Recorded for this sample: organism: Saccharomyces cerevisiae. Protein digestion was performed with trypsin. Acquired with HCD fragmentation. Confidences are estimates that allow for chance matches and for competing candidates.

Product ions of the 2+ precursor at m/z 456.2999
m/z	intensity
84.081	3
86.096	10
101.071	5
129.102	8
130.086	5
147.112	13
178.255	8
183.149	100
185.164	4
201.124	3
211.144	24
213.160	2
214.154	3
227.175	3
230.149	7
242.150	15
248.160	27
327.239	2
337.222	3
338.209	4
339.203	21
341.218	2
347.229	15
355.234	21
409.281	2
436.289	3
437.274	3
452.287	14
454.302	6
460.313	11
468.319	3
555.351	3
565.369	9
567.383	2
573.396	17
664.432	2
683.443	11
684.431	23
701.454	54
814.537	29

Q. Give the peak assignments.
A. y1 +K at 147.11; y2 +T at 248.16; y3 +V at 347.23; y4 +L at 460.31; y5 +L at 573.40; y6 +Q at 701.45; y7 +I at 814.54; b2 +PI at 211.14; b3 +Q at 339.20; b4 +L at 452.29; b5 +L at 565.37; b6 +V at 664.43; y1-H2O at 129.10; y1-NH3 at 130.09; y2-H2O at 230.15; y6-H2O at 683.44; y6-NH3 at 684.43; a2 at 183.15; int(LV-CO) at 185.16; int(VT) at 201.12; int(LV) at 213.16; int(IQ-CO) at 214.15; int(LL) at 227.18; int(IQ) at 242.15; int(IQL) at 355.23; int(QLLV) at 454.30; int(IQLL) at 468.32; imm K-NH3 at 84.08; imm L/I at 86.10; imm Q at 101.07

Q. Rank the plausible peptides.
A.
  PIQLLVTK (99%)